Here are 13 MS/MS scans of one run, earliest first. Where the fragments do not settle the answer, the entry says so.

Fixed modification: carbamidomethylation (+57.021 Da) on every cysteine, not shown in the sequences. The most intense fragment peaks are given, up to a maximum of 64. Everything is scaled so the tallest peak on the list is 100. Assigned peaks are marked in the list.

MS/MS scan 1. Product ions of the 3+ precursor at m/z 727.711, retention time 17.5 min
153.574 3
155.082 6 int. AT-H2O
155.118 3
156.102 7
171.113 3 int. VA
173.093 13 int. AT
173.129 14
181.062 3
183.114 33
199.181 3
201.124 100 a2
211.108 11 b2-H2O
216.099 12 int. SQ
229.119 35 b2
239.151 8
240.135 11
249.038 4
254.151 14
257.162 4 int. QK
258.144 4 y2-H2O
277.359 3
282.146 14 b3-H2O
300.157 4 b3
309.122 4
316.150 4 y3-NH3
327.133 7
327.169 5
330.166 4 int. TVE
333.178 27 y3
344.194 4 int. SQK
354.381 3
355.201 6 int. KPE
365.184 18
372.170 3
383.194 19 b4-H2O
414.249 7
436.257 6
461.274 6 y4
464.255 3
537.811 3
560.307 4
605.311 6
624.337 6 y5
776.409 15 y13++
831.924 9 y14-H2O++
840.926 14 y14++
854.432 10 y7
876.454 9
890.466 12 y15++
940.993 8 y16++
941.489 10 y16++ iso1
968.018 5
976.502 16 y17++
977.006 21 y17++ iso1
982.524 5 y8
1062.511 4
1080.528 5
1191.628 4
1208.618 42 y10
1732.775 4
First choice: EVATVESQKPEKTEYKGEK at M+1, 0.99
Modified residues: none | Intensity explained: 68% | Order not fixed by the main ion series: E1-V2, S7-K9, P10-E11, T13-E14, G17-K19

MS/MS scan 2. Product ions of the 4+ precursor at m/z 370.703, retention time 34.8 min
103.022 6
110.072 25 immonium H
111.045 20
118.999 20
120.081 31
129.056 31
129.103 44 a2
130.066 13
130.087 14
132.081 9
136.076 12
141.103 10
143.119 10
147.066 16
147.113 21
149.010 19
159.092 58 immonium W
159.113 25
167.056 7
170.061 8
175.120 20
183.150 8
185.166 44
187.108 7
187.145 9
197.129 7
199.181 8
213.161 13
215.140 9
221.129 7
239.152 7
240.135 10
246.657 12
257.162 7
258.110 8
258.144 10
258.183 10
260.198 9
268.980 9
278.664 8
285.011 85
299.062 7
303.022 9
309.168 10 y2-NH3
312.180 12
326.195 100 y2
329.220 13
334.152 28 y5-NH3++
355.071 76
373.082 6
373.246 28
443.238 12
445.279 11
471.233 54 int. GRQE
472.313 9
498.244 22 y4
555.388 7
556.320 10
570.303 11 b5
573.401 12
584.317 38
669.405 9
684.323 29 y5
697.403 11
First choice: VGRQEIIWGDHR[Methyl], 0.15 / VGRQEIIWGD[Methyl]HR, 0.10

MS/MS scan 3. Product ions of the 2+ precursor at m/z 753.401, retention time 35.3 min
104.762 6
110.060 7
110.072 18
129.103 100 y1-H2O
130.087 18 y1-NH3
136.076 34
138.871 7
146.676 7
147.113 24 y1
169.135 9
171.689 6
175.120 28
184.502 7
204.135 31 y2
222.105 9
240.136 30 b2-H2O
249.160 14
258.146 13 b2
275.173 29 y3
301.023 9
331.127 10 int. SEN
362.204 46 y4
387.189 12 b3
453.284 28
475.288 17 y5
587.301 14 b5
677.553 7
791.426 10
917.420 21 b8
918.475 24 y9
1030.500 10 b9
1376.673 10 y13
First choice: KEETVSENIISAGK at M+1, 0.99
Modified residues: none | Intensity explained: 66% | Order not fixed by the main ion series: T4-V5, S6-N8

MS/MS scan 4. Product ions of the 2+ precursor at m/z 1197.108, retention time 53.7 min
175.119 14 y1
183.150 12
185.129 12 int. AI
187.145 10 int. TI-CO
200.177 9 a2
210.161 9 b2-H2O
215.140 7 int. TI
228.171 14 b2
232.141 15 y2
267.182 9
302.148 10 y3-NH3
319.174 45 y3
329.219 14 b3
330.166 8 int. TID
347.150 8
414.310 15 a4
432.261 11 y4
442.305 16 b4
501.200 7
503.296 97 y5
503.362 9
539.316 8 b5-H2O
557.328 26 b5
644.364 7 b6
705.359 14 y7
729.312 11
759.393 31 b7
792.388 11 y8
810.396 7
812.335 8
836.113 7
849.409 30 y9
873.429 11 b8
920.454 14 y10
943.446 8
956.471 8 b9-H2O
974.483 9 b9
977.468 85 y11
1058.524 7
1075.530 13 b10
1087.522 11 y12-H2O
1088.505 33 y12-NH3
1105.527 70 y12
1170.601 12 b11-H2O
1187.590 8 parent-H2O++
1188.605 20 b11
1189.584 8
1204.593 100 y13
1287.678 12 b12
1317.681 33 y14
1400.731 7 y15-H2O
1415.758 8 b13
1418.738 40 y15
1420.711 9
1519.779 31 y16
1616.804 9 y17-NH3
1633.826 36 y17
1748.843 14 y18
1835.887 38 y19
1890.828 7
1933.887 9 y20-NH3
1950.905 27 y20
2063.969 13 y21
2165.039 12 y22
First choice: KVTIDSDNTTIVQGAGSSDAISGR at M+1, 0.99
Modified residues: none | Intensity explained: 91% | Order not fixed by the main ion series: K1-V2, S18-D19

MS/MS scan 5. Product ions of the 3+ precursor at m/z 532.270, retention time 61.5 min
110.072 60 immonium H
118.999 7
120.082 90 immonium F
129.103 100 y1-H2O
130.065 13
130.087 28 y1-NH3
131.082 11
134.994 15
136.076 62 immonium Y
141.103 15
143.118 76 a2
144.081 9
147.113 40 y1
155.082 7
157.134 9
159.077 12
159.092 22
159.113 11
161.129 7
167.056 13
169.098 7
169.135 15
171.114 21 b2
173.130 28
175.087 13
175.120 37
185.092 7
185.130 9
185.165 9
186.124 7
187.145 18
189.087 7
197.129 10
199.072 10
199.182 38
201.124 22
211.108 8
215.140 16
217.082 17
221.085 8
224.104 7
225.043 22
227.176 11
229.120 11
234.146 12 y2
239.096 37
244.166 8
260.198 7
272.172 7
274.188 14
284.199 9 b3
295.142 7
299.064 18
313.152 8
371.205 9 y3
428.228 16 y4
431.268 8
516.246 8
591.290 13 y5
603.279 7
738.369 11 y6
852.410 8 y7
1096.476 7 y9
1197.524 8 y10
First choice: GLILTDENFYGHSK at M+1, 0.99
Modified residues: none | Intensity explained: 48% | Order not fixed by the main ion series: G1-L2, D6-E7

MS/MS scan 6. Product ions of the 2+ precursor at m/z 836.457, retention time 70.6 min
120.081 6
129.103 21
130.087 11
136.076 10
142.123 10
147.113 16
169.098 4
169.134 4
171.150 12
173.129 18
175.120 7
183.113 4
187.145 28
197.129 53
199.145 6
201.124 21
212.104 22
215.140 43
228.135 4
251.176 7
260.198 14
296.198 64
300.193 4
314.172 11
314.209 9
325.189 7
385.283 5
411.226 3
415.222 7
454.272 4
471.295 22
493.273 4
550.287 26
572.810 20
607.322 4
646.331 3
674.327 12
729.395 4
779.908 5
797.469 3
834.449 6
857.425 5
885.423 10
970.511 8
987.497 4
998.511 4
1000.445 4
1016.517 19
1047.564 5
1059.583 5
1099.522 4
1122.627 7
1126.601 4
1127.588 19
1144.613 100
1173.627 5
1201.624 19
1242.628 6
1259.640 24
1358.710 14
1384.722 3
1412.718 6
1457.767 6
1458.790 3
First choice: unknown

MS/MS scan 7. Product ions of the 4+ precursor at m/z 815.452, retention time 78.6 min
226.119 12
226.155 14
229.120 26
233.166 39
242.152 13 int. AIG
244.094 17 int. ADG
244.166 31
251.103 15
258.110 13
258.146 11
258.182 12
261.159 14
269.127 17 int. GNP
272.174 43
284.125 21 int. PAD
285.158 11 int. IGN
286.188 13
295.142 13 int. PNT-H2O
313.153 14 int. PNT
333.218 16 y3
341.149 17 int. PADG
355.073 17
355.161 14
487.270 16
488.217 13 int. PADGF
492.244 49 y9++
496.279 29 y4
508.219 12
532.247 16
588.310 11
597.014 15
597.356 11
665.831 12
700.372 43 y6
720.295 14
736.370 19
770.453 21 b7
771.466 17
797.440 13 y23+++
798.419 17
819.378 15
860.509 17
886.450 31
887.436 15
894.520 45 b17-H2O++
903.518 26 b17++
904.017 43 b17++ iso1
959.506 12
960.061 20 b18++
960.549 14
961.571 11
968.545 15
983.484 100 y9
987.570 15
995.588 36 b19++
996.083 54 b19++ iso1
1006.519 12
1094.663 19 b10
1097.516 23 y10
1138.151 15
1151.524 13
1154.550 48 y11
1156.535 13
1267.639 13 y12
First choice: GKTDVIRPVKPNTIAQSIAIGNPADGFYSVK at M+2, 0.55 / GKTDVIRPVKPN[Deamidated]TIAQSIAIGNPADGFYSVK at M+1, 0.25 / GKTDVIRPVKPNTIAQ[Deamidated]SIAIGNPADGFYSVK at M+1, 0.05

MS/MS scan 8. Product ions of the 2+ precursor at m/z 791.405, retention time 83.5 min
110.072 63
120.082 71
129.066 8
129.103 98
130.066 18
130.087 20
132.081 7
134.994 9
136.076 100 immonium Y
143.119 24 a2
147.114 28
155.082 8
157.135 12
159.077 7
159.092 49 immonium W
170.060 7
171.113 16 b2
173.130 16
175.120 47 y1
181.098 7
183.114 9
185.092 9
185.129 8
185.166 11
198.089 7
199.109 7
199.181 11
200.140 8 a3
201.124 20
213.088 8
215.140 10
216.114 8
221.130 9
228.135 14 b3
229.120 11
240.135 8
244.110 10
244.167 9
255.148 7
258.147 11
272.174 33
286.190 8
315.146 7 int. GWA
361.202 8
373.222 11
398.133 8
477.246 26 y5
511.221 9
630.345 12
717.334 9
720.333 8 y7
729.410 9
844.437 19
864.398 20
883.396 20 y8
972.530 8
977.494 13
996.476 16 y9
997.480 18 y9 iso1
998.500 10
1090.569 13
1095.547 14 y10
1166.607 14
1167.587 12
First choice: GIGWAVLYQDSASGR at M+2, 0.99
Modified residues: none | Intensity explained: 32% | Order not fixed by the main ion series: G1-I2, W4-A5, Q9-D10, S11-G14

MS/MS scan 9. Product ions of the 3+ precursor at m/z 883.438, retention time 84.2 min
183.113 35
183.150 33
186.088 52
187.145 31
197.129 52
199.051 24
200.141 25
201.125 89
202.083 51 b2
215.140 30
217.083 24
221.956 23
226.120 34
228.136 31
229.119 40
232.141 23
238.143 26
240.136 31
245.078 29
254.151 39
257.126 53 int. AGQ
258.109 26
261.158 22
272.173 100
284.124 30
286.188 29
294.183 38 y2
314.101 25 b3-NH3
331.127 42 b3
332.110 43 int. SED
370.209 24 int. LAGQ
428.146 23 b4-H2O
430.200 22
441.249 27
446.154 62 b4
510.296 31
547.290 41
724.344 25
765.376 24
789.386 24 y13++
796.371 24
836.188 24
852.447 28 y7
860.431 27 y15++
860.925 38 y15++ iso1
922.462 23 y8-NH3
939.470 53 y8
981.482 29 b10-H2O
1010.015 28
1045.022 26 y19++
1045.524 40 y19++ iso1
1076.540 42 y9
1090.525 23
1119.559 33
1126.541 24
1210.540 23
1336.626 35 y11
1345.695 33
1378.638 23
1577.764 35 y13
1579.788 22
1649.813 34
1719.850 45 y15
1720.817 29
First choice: NSEDLAGQIAALQEMHSATEEKFK at M+1, 0.80 / NSEDLAGQ[Deamidated]IAALQEMHSATEEKFK, 0.10

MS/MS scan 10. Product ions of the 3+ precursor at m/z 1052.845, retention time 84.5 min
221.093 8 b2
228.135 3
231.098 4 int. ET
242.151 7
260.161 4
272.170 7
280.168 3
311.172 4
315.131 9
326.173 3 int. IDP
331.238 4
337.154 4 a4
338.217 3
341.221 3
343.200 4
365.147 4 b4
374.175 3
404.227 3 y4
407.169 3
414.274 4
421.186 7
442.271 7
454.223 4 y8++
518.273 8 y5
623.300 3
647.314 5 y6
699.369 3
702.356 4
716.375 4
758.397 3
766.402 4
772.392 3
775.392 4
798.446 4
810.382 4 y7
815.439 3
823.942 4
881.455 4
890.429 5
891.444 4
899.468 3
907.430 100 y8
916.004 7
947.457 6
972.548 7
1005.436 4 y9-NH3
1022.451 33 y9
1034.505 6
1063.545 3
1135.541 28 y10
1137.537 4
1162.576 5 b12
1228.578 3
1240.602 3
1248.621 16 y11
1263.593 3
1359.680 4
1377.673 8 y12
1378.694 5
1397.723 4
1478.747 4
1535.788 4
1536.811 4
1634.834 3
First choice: GYGSPTVTKDGVTVADETELIDPYENTGAR at M+1, 0.90
Modified residues: none | Intensity explained: 55% | Order not fixed by the main ion series: G1-Y2, G3-S4, P5-V12, T13-T18, T27-R30

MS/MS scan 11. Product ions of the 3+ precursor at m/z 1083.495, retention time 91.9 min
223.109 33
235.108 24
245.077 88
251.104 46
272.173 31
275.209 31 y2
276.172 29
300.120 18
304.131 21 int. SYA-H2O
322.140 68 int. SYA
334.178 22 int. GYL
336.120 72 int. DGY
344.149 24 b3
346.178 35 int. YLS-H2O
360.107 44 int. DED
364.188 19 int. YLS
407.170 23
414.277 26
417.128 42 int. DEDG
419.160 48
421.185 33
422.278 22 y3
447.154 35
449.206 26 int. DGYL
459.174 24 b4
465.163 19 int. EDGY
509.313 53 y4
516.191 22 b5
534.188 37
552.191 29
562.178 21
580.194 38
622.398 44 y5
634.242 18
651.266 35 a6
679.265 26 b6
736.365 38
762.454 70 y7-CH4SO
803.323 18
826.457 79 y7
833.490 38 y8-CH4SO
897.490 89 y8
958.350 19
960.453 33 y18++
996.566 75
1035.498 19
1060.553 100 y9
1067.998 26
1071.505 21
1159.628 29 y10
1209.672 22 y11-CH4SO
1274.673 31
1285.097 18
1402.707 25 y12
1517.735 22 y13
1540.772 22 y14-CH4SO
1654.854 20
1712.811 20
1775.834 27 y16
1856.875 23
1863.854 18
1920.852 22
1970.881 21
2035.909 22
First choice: VDEDGYLSYAVDGSGNSDENVYAGM[Oxidation]LSFKK at M+2, 0.85 / VDEDGYLSYAVDGSGN[Deamidated]SDENVYAGM[Oxidation]LSFKK at M+1, 0.15
Modified residues: oxidation on M25 | Intensity explained: 55% | Order not fixed by the main ion series: V1-E3, L7-D12, G13-S14, G15-S17, E19-N20, G24-M25

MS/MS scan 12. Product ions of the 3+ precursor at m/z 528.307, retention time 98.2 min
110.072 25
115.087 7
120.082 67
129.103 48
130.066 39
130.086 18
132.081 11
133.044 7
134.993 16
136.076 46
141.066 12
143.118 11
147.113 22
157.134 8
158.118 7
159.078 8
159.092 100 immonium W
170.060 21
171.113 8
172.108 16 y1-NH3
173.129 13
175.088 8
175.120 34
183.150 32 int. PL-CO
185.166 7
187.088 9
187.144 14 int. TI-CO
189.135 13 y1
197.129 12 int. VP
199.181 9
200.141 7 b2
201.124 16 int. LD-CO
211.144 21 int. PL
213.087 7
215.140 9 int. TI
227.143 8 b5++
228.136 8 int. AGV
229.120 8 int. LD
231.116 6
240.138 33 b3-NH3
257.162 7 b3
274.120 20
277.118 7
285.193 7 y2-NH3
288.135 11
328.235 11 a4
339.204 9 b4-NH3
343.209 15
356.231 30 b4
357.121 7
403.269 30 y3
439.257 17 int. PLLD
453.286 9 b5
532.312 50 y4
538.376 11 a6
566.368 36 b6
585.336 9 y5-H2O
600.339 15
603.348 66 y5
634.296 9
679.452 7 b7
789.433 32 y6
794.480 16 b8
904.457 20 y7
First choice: KAGVPLLDWAETIR[Methyl], 0.90
Modified residues: methylation on R14 | Intensity explained: 54% | Order not fixed by the main ion series: K1-A2, T12-I13

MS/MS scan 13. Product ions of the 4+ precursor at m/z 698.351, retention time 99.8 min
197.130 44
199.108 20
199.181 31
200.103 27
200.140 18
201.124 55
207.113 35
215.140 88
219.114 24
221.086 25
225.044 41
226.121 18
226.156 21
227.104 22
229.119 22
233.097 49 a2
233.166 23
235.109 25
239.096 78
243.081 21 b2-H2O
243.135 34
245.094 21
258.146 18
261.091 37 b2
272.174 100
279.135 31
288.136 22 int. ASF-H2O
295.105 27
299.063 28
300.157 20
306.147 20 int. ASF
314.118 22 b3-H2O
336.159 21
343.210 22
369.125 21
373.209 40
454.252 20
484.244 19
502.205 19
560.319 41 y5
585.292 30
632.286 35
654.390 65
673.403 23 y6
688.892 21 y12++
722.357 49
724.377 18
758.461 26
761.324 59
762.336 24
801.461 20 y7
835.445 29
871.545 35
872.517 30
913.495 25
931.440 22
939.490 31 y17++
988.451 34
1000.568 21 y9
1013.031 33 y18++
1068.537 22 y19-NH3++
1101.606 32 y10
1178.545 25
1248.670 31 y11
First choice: EMASFAQFGSELDKFTQAQIAKGER at M+1, 0.90
Modified residues: none | Intensity explained: 22% | Order not fixed by the main ion series: E1-M2, A3-Q7, G9-D13, Q17-A18, A21-R25

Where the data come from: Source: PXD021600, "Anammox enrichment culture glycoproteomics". The study's record names Candidatus Kuenenia stuttgartensis and Candidatus Brocadia sapporoensis. Proteins were proteolysed with trypsin. Fragmentation by HCD; spectra measured on Q Exactive.